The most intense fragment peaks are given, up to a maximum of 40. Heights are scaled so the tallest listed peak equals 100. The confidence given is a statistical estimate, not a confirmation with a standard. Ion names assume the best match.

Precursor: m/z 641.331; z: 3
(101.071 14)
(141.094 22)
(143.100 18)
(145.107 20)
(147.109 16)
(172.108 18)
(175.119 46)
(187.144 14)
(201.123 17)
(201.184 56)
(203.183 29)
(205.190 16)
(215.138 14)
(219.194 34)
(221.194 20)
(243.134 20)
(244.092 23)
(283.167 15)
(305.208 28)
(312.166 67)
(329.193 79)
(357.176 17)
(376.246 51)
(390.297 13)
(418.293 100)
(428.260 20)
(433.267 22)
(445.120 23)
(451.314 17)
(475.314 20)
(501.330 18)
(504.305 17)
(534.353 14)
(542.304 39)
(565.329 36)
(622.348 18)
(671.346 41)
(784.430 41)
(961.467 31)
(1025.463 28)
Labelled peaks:
y1	175.119
y3	329.193
y4	428.260
y5	542.304
y6	671.346
y7	784.430
b1	418.293
b2	565.329
b3	622.348
b6	1025.463
y3-NH3	312.166
b2-CH4SO	501.330
b6-CH4SO	961.467
a1	390.297
int LE-CO	215.138
int LE	243.134
int QD	244.092
int QDI	357.176
imm(Q)	101.071
tag ion	305.208
Putative IDs:
1) (itraq8)-LM(ox)GC(cam)QDILENVPGR (prob. 99%)
Mods: an iTRAQ 8-plex tag on the N-terminus, oxidation on M2 and carbamidomethylation on C4; Molecular formula: C73[13C]7H136N23[15N]O26S2; Calculated mass: 1920.9704 Da; Backbone bonds with an ion: 10 of 13; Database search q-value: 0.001; Protein match: protein kinase C (Pkn2, A0ABK0LLU6); Measured neutral mass: 1920.971 Da

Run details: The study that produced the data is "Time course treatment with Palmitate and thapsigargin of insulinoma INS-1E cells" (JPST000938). The sample was obtained from Rattus rattus. The sample: material: INS-1E insulinoma cells; strain: INS-1E. Digestion: trypsin. Instrument: LTQ Orbitrap Velos (fragmentation by HCD).